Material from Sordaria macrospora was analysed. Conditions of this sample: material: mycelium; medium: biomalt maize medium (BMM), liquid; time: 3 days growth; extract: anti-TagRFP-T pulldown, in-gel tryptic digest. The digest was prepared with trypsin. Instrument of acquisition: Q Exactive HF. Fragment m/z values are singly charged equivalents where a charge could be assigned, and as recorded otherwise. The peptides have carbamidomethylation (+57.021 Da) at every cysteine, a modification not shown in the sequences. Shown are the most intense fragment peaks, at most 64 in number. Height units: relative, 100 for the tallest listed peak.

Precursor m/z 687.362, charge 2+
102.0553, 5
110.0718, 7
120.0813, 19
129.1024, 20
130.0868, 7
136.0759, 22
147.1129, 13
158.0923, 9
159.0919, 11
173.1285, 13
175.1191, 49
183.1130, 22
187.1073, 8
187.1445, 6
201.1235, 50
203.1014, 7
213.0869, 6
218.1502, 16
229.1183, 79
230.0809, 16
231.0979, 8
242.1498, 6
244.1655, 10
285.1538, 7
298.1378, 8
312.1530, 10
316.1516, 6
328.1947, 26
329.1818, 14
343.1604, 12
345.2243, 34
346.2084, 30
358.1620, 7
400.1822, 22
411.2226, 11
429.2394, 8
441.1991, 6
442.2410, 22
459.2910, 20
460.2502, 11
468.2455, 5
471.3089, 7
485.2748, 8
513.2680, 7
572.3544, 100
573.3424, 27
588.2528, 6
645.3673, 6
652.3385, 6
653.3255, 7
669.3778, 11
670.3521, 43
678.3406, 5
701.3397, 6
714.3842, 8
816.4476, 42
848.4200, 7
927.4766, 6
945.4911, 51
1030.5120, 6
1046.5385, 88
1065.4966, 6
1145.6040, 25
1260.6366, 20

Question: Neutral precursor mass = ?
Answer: That works out to 1372.709 Da: (m/z − 1.00728) × 2.

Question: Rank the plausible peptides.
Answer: LDVTEEDLLQAK [0.99]

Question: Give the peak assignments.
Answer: 1046.54 y9; 229.12 b2; 945.49 y8; 201.12 a2; 816.45 y7; 346.21 y3; 1145.60 y10; 1260.64 y11; 459.29 y4; 129.10 y1-18; 218.15 y2; 329.18 y3-17; 147.11 y1; 411.22 b4-18; 429.24 b4; 298.14 internal-DVT-18; 231.10 internal-TE; 130.09 y1-17; 203.10 internal-TE-28; 358.16 internal-EDL; 927.48 y8-18; 316.15 internal-DVT; 242.15 internal-LQ; 213.09 internal-TE-18; 102.06 imm. E

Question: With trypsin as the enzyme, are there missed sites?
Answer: No.